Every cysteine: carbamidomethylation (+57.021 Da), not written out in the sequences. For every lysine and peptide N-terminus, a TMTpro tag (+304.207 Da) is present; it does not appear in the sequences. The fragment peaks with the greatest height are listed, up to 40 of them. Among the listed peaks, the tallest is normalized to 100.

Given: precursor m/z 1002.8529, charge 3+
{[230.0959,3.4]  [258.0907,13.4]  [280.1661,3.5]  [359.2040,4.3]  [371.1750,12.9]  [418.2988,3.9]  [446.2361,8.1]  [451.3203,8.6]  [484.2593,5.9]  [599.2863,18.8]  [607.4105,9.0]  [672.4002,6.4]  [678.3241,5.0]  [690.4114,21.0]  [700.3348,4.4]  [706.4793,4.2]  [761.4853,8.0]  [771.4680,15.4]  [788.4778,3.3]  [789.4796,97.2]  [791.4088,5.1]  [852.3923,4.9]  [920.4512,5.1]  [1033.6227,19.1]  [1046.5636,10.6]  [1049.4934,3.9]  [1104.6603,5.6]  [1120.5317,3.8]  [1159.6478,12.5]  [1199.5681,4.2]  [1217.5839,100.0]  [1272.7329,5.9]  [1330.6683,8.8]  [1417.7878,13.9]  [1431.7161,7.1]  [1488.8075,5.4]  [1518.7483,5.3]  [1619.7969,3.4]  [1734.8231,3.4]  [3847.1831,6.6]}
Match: LNGTVPCLLDTSTIPAEELTMSPSR
P(correct): 99%
Alternative assignments: nothing close
Modifications: only the fixed ones
Precursor error: -0.2 ppm
Share of listed intensity explained: 84%
Bond coverage: 18 of 24
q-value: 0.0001
Source protein: STE20-related kinase adapter protein alpha (Strada, Q7TNZ6)
Residues: 254-278
Organism: Rattus norvegicus
Observed mass: 3005.537 Da
Peak annotations: 359.2040 -> y(3), 446.2361 -> y(4), 678.3241 -> y(6), 791.4088 -> y(7), 920.4512 -> y(8), 1049.4934 -> y(9), 1120.5317 -> y(10), 1217.5839 -> y(11), 1330.6683 -> y(12), 1431.7161 -> y(13), 1518.7483 -> y(14), 1619.7969 -> y(15), 1734.8231 -> y(16), 418.2988 -> b(1), 690.4114 -> b(4), 789.4796 -> b(5), 1046.5636 -> b(7), 1159.6478 -> b(8), 1272.7329 -> b(9), 1488.8075 -> b(11), 1199.5681 -> y(11)-H2O, 672.4002 -> b(4)-H2O, 771.4680 -> b(5)-H2O, 761.4853 -> a(5), 230.0959 -> int PC-CO, 258.0907 -> int PC, 371.1750 -> int PCL, 484.2593 -> int PCLL, 599.2863 -> int PCLLD, 700.3348 -> int PCLLDT

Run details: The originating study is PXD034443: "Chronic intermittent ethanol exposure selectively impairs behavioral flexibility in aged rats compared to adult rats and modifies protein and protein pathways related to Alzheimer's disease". Taxonomy: Rattus norvegicus. The sample: material: hippocampus; time: aged (70 weeks old at start); tmt mix: ethanol gavage and water gavage rats; fraction: 3. Enzyme: trypsin. Instrument used: Q Exactive HF.